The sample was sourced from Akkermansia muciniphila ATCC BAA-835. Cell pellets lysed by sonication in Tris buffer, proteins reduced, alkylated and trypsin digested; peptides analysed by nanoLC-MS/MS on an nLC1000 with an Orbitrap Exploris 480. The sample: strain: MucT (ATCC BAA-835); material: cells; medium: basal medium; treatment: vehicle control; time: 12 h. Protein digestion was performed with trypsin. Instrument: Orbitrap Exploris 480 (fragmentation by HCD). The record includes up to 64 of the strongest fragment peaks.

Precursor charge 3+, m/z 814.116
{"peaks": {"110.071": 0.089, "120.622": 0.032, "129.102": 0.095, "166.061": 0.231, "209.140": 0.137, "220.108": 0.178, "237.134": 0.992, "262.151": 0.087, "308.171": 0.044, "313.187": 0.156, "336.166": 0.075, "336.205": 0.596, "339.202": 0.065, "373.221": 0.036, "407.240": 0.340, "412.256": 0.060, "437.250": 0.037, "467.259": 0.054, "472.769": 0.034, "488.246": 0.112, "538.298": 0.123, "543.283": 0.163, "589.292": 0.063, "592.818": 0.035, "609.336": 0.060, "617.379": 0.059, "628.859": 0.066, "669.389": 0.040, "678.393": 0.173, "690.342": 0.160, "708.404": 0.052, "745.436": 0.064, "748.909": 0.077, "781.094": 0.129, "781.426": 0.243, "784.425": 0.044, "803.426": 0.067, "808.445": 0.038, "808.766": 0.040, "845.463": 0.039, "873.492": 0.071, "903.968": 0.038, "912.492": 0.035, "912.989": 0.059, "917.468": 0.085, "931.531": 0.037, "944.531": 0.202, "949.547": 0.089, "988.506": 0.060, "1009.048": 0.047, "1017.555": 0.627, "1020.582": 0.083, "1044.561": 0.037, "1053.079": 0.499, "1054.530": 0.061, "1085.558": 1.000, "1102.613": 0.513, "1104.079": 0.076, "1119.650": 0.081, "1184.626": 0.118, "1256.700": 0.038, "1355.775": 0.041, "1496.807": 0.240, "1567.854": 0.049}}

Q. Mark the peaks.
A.
m/z 110.071: immonium H
m/z 209.140: a(2)
m/z 237.134: b(2)
m/z 262.151: y(2)
m/z 308.171: int. HVA
m/z 313.187: int. PSK
m/z 336.205: b(3)
m/z 339.202: int. PLQ
m/z 373.221: b(7)^2
m/z 407.240: b(4)
m/z 412.256: int. PSKV
m/z 437.250: b(8)^2
m/z 467.259: int. PLQQ
m/z 472.769: b(9)^2
m/z 488.246: y(4)
m/z 538.298: int. PLQQA
m/z 543.283: y(10)^2
m/z 589.292: y(5)
m/z 592.818: y(11)^2
m/z 617.379: b(6)
m/z 628.859: b(12)^2
m/z 669.389: b(13)-18^2
m/z 678.393: b(13)^2
m/z 690.342: y(6)
m/z 745.436: b(7)
m/z 748.909: y(14)^2
m/z 781.094: y(22)^3
m/z 781.426: y(22)^3 13C
m/z 784.425: y(15)^2
m/z 803.426: y(7)
m/z 808.445: p-17^3
m/z 873.492: b(8)
m/z 903.968: y(17)-17^2
m/z 912.492: y(17)^2
m/z 912.989: y(17)^2 13C
m/z 917.468: y(8)
m/z 944.531: b(9)
m/z 988.506: y(9)
m/z 1009.048: y(19)-17^2
m/z 1017.555: y(19)^2
m/z 1044.561: y(20)-17^2
m/z 1053.079: y(20)^2
m/z 1085.558: y(10)
m/z 1102.613: y(21)^2
m/z 1184.626: y(11)
m/z 1256.700: b(12)
m/z 1355.775: b(13)
m/z 1496.807: y(14)
m/z 1567.854: y(15)

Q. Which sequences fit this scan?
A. VHVAPLQQAPSKVPANLTTPESR [firm, 99%]